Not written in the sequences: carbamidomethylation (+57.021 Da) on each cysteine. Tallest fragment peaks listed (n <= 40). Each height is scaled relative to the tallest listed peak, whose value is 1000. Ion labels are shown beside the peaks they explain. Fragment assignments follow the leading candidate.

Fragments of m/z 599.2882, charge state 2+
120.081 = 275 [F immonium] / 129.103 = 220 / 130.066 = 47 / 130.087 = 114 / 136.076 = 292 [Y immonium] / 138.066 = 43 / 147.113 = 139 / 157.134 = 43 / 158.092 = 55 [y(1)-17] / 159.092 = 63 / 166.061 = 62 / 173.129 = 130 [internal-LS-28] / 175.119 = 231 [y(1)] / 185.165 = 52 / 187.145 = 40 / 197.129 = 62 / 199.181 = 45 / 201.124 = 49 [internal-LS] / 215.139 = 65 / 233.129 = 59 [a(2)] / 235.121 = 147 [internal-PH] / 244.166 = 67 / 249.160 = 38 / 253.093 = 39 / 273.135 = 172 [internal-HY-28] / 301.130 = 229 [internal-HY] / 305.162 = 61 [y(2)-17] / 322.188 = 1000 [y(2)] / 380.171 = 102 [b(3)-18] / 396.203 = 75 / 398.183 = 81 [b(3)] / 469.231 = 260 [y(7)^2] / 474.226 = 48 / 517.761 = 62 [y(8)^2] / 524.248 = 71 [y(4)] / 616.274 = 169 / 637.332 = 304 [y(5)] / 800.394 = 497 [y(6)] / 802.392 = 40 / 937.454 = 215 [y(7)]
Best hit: YPHYLSDFR (0.99)
Formula: C57H76N14O15
Calculated mass: 1196.5615 Da
Precursor error: +0.3 ppm
From protein: Anion exchange protein 2 (SLC4A2, P04920)
Measured neutral mass: 1196.562 Da

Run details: The sample under study is from Homo sapiens. The sample: run type: fraction series; strain: HEK293; material: cells; dose: 250 µg peptide; fraction: 06. Digestion enzyme: trypsin. Fragmentation: HCD.